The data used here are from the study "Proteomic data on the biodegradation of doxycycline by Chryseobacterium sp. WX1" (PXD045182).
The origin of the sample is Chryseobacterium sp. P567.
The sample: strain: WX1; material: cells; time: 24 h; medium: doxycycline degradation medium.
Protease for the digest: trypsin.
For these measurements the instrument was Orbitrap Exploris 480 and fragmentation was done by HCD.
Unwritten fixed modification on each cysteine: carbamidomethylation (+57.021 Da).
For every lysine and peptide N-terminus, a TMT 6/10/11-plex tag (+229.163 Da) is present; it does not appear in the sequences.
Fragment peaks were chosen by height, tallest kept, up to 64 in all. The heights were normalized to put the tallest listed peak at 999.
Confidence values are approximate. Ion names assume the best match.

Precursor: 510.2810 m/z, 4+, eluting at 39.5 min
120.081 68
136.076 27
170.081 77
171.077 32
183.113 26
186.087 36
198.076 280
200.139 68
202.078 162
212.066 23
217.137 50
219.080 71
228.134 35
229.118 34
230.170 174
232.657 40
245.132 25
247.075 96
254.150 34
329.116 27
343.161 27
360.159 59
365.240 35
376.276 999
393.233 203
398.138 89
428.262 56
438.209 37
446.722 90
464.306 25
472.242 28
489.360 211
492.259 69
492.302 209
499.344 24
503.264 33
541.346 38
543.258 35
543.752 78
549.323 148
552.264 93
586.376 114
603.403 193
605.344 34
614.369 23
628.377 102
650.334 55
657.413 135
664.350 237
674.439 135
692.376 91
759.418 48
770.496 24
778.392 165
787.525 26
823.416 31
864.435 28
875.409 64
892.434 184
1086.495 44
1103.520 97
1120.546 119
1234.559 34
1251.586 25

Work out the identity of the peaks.
376.276 [y(1)+ +K]; 489.360 [y(2)+ +I]; 603.403 [y(3)+ +N]; 674.439 [y(4)+ +A]; 787.525 [y(5)+ +L]; 393.233 [b(1)+ +Y]; 492.302 [b(2)+ +V]; 549.323 [b(3)+ +G]; 664.350 [b(4)+ +D]; 778.392 [b(5)+ +N]; 892.434 [b(6)+ +N]; 1120.546 [b(8)+ +LD]; 1251.586 [b(9)+ +M]; 586.376 [y(3)-NH3+]; 657.413 [y(4)-NH3+]; 770.496 [y(5)-NH3+]; 875.409 [b(6)-NH3+]; 1103.520 [b(8)-NH3+]; 1234.559 [b(9)-NH3+]; 365.240 [a(1)+]; 464.306 [a(2)+]; 864.435 [a(6)+]; 186.087 [AN internal]; 200.139 [NL-CO internal]; 217.137 [ML-CO internal]; 219.080 [DM-CO internal]; 228.134 [NL internal]; 229.118 [LD internal]; 245.132 [ML internal]; 247.075 [DM internal]; 343.161 [NLD internal]; 360.159 [LDM internal]; 136.076 [Y immonium]; 230.170 [tag ion]

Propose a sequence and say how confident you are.
YVGDNNLDMLANIK - 0.99

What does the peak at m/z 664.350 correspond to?
The identity of the m/z 664.350 peak is b(4)+: the first 4 residues (YVGD), charge 1+.